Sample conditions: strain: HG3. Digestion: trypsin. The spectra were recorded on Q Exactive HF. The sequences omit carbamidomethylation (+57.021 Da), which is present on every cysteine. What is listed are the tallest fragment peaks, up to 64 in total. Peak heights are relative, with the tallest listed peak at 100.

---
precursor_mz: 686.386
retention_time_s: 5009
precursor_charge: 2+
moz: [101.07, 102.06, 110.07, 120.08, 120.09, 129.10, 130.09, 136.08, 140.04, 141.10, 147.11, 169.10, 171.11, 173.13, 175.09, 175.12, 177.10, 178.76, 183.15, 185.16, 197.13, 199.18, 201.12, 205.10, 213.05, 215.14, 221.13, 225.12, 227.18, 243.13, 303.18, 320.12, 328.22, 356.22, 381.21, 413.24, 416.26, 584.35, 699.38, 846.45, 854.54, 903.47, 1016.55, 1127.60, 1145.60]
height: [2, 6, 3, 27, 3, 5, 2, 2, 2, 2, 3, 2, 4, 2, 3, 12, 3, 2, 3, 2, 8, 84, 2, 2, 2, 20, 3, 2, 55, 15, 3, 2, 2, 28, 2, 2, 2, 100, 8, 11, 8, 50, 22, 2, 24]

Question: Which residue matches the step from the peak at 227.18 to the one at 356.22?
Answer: The residue matching the gap of 129.04 is glutamate (E), residue mass 129.04.

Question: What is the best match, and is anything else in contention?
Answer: LIEIGFDPALGAR
Match confidence: confident, 99%
Other candidates: none

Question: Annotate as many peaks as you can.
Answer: 102.06 (Imm-E), 120.08 (Imm-F), 141.10 (int PA-CO), 169.10 (int PA), 171.11 (int IG), 175.12 (y(1)), 177.10 (int GF-CO), 199.18 (a(2)), 205.10 (int GF), 215.14 (int IE-CO), 225.12 (int IE-H2O), 227.18 (b(2)), 243.13 (int IE), 303.18 (y(3)), 320.12 (int GFD), 328.22 (a(3)), 356.22 (b(3)), 413.24 (int IEIG), 416.26 (y(4)), 584.35 (y(6)), 699.38 (y(7)), 846.45 (y(8)), 903.47 (y(9)), 1016.55 (y(10)), 1145.60 (y(11))